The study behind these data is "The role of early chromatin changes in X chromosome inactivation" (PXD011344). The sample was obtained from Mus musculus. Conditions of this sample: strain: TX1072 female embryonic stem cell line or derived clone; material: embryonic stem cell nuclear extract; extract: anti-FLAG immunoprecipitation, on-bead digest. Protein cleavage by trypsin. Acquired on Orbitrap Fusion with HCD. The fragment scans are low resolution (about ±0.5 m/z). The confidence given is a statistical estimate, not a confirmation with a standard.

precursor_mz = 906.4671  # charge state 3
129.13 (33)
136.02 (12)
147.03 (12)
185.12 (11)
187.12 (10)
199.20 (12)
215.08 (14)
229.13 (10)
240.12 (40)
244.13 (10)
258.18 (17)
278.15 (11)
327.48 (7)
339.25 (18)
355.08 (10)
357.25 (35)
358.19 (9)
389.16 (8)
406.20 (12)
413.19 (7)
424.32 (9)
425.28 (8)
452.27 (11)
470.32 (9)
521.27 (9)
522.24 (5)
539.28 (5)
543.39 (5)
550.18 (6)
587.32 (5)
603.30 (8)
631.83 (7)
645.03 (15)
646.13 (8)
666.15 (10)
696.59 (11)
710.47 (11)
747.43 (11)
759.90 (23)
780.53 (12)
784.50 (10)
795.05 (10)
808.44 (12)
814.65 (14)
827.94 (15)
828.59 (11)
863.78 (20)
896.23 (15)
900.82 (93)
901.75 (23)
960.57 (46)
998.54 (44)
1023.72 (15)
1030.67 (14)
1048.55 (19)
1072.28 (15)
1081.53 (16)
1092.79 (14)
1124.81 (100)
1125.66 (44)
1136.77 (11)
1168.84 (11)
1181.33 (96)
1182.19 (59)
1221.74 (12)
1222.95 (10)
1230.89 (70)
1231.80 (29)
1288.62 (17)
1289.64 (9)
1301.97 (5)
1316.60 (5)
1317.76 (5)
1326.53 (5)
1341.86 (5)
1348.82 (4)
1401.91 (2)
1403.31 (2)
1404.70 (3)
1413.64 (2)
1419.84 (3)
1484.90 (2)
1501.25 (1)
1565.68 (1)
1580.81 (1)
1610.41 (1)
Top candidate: EKVISDEDLELLLDRSDLIDQMK
Reliability: 99%
PTMs: none
Formula: C116H197N29O43S
Matched intensity: 49%
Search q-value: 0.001
From protein: Lymphocyte-specific helicase (Hells, Q60848)
Position in protein: 772-794
Precursor neutral mass: 2716.379 Da
Order not shown by the fragments: E7-E10, L11-D17
Fragment matches: 1124.81 is y19^2+, 1181.33 is y20^2+, 900.82 is precursor-H2O^3+, 1230.89 is y21^2+, 240.12 is b2-H2O, 357.25 is b3, 129.13 is y1-H2O, 863.78 is y22^3+, 339.25 is b3-H2O, 258.18 is b2, 1081.53 is y18^2+, 1023.72 is y17^2+, 1072.28 is y18-H2O^2+, 1221.74 is y21-H2O^2+, 780.53 is y13^2+, 147.03 is y1, 406.20 is y3, 747.43 is y6, 452.27 is b4-H2O, 278.15 is y2, 470.32 is b4, 521.27 is y4, 358.19 is b3 13C, 389.16 is y3-NH3, 539.28 is b5-H2O, 1316.60 is y11-NH3